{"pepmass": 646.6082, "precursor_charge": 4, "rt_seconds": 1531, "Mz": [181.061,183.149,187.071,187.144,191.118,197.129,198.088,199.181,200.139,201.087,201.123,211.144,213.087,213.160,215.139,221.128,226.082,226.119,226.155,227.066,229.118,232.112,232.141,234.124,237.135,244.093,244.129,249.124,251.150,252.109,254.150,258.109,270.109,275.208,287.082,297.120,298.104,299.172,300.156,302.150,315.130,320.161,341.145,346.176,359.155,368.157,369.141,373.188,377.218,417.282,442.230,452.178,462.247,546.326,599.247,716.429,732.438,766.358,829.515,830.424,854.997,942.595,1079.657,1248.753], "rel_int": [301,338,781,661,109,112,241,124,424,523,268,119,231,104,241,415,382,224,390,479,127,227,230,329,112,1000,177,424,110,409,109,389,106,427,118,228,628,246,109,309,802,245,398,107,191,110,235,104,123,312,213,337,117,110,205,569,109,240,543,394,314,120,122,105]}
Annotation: 716.429 y7, 829.515 y8, 275.208 y2, 854.997 y16^2, 417.282 y4, 299.172 b3, 1079.657 y10, 942.595 y9, 546.326 y5
Candidate: GIQDAATFAPLHNPAHIIGIEAAKK
Certainty: probable
Error: +2.6 ppm | Matched intensity: 15% | Bonds covered: 9 of 24 | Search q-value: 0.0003 | Species: Vibrio anguillarum | Measured neutral mass: 2582.404 Da

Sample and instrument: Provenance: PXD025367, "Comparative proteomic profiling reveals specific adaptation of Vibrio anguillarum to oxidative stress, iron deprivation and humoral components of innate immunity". The sample originates from Vibrio anguillarum. The digestion used trypsin. The instrument in this experiment was Q Exactive; ions were fragmented by HCD.